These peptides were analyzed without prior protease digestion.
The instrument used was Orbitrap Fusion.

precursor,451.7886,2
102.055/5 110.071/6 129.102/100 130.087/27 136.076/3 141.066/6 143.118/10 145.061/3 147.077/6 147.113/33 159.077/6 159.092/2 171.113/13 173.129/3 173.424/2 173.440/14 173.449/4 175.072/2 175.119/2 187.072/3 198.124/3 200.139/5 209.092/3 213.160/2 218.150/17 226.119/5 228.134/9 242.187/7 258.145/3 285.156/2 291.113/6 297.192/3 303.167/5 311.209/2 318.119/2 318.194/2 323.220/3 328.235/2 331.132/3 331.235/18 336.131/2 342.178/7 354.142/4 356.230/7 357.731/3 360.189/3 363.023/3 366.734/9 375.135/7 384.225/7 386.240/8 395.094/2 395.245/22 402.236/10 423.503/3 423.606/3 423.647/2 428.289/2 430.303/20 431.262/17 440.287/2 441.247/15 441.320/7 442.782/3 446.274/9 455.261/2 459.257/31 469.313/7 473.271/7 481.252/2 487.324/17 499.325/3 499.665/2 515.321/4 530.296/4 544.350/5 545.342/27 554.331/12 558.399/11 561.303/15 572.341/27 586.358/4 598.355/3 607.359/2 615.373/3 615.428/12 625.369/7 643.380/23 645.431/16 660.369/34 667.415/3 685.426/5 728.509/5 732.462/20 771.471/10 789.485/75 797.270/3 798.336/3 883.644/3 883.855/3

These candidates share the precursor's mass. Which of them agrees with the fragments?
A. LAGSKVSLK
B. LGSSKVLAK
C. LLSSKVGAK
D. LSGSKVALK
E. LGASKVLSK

B. Matched ions (b and y): 4 for A, 16 for B, 5 for C, 12 for D and 6 for E.

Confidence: 0.99
Ion assignments: 129.102 = y1-H2O | 130.087 = y1-NH3 | 143.118 = a2 | 145.061 = internal GS | 147.077 = internal SS-CO | 147.113 = y1 | 171.113 = b2 | 175.072 = internal SS | 200.139 = y2-H2O | 213.160 = internal VL | 218.150 = y2 | 228.134 = b5-H2O 2+ | 258.145 = b3 | 285.156 = internal SSK-H2O | 303.167 = internal SSK | 323.220 = y6 2+ | 331.235 = y3 | 357.731 = y7-H2O 2+ | 360.189 = internal GSSK | 366.734 = y7 2+ | 386.240 = y8-H2O 2+ | 395.245 = y8 2+ | 402.236 = internal SSKV | 428.289 = internal SKVL | 430.303 = y4 | 442.782 = parent-H2O 2+ | 455.261 = b5-H2O | 473.271 = b5 | 544.350 = a6 | 554.331 = b6-H2O | 558.399 = y5 | 572.341 = b6 | 645.431 = y6 | 667.415 = b7-H2O | 685.426 = b7 | 732.462 = y7 | 771.471 = y8-H2O | 789.485 = y8